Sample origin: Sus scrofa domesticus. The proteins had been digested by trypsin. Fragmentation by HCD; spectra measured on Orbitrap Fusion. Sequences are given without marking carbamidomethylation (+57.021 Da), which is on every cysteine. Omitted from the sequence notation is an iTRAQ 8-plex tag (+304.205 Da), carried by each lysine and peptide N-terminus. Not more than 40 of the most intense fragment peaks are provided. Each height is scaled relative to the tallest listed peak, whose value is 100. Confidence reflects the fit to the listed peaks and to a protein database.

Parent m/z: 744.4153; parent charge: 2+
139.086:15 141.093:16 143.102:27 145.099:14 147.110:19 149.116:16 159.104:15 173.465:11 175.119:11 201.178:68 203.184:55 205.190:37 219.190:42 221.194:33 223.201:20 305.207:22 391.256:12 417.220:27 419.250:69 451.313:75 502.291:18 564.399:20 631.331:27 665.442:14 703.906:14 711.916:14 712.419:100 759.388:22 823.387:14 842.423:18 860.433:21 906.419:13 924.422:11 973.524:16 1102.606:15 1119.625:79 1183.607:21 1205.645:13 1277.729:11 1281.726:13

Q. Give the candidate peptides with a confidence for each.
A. NM(+15.99)EQTIK
Probability correct: 0.99
Competing matches: none found

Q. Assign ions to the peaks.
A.
- y1, 451.313
- b1, 419.250
- b3-CH4SO, 631.331
- b4-CH4SO, 759.388
- whole tag, 305.207
- b5-CH4SO, 860.433
- y2, 564.399
- b4, 823.387
- y3, 665.442
- b5-H2O, 906.419
- a1, 391.256
- b5, 924.422

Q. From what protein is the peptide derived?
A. Myosin-7 (MYH7, P79293), residues 1785 to 1791 (shared; other genes: 42).

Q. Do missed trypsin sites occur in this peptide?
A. It has none.

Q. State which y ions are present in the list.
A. y1, y2 and y3.

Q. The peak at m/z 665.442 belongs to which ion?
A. m/z 665.442, ion y3, the last 3 residues (TIK), charge 1+.